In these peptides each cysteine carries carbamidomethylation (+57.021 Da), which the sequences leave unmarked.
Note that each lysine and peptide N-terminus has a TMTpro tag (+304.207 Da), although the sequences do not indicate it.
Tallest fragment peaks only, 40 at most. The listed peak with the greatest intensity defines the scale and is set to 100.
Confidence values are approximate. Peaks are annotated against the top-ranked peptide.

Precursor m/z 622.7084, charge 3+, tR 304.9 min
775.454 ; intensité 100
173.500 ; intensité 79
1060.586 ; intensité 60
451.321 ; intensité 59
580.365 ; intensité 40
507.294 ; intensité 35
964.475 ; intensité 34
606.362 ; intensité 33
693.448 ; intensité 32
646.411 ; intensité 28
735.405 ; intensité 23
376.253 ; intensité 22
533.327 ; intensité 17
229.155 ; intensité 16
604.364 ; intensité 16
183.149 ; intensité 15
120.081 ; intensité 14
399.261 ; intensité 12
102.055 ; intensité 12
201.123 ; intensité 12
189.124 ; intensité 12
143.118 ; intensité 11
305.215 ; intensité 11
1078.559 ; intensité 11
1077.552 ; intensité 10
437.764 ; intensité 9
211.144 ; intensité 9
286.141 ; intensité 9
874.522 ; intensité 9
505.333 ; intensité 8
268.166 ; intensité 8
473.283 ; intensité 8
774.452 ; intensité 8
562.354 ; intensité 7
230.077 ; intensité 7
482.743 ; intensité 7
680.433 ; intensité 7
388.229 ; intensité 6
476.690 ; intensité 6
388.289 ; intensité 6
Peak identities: y1 = 451.321, y2 = 580.365, y3 = 693.448, b2 = 533.327, b3 = 646.411, b4 = 775.454, b5 = 874.522, b7 = 1060.586, y2-H2O = 562.354, a2 = 505.333, VAD internal = 286.141, immonium E = 102.055, whole tag = 305.215
Top candidate: DLLEVADILEK, 99%
Formula: C72[13C]14H146N14[15N]4O26
Monoisotopic mass: 1865.1007 Da
Mass error: +1.4 ppm
Share of listed intensity explained: 47%
Cleavages seen: 8 of 10
Protein: GrpE protein homolog 1, mitochondrial (Grpel1, Q99LP6)
Residues: 110-120
Organism: Mus musculus
Precursor neutral mass: 1865.103 Da
Order not fixed by the main ion series: D1-L2, A6-D7

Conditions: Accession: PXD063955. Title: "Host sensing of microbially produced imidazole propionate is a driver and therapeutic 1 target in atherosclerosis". The sample analysed here came from Mus musculus. Protein cleavage by trypsin. Note that the data were acquired on Orbitrap Fusion with HCD fragmentation.